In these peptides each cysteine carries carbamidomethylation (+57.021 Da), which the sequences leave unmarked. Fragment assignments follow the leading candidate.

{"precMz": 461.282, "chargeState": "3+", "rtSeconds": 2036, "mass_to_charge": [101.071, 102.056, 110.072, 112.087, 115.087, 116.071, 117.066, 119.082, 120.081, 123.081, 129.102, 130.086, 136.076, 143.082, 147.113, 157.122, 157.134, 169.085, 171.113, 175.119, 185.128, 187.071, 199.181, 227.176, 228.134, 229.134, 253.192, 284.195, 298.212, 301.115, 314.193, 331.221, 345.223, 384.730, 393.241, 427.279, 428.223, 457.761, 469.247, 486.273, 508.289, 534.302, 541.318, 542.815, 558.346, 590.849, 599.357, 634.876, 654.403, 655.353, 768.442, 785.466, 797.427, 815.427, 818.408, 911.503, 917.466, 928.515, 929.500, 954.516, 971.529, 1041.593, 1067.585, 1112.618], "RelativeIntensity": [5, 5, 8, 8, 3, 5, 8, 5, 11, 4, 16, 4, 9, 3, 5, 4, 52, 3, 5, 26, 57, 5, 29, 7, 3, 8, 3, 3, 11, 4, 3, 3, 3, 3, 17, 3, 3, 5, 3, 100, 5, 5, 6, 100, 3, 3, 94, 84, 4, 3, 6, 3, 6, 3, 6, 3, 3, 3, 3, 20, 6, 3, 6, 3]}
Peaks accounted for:
542.82  y9++
486.27  y8++
599.36  y10++
634.88  y11++
185.13  b2+
157.13  a2+
199.18  int II-CO
175.12  y1+
954.52  y8-NH3+
393.24  y6++
298.21  b3+
112.09  Imm-R-NH3
227.18  int II
971.53  y8+
768.44  y6-NH3+
541.32  y4-NH3+
102.06  Imm-E
534.30  y9-NH3++
457.76  y7++
187.07  int GE
171.11  int IG
301.12  int GEN
654.40  y5-NH3+
384.73  y6-NH3++
785.47  y6+
590.85  y10-NH3++
558.35  y4+
427.28  y3-NH3+
314.19  y2-NH3+
284.20  int IIG
331.22  y2+
228.13  int NL
Match: IAIIGENLNIRR
P(correct): 0.99
Other candidates: -
Modifications: none
Molecular formula: C60H108N20O17
Calculated monoisotopic mass: 1380.8201 Da
Matched intensity: 81%
Cleavages seen: 9 of 11
Source protein: Elongation factor Ts (tsf, B0MDL8)
Location: 133-144
Precursor neutral mass: 1380.824 Da
Order not shown by the fragments: N7-L8, N9-I10

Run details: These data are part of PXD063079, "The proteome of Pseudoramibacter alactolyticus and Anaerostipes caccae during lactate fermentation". Species in the dataset: Anaerostipes caccae and Pseudoramibacter alactolyticus. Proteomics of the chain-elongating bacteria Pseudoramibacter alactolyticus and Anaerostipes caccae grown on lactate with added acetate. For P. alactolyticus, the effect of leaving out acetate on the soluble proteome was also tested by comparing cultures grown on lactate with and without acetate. Sample conditions: material: cells; time: mid-exponential phase. enzyme=trypsin. Fragmentation by HCD; spectra measured on Q Exactive.